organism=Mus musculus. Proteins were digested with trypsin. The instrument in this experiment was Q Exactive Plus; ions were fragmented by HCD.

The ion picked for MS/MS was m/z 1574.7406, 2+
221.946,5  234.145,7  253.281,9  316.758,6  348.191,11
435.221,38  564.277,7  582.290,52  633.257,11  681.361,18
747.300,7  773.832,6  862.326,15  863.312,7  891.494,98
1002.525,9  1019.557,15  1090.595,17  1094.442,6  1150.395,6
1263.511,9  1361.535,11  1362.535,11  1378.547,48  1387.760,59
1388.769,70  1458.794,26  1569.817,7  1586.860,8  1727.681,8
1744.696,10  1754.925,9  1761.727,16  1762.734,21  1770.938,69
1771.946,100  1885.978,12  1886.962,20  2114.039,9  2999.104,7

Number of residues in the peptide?
Peptide length = 30 residues.

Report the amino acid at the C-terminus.
K (lysine).

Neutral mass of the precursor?
Neutral mass = 2 × (m/z − 1.00728) = 3147.467 Da.

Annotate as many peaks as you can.
234.145  y2 +SK
348.191  y3 +N
435.221  y4 +S
582.290  y5 +F
681.361  y6 +V
891.494  y8 +PL
1019.557  y9 +Q
1090.595  y10 +A
1387.760  y13 +PSL
1458.794  y14 +A
1586.860  y15 +Q
1770.938  y17 +PS
1885.978  y18 +D
633.257  b6
747.300  b7 +N
862.326  b8 +D
1263.511  b12
1378.547  b13 +D
1761.727  b17
564.277  y5-H2O
1002.525  y9-NH3
1569.817  y15-NH3
1361.535  b13-NH3
1744.696  b17-NH3
1362.535  b13-NH3 iso1
1388.769  y13 iso1
1762.734  b17 iso1
1771.946  y17 iso1

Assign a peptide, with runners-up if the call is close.
1. TPSSMENDSSNLDPSQAPSLAQPLVFSNSK	very strong, 99%

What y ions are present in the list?
y2, y3, y4, y5, y6, y8, y9, y10, y13, y14, y15, y17 and y18.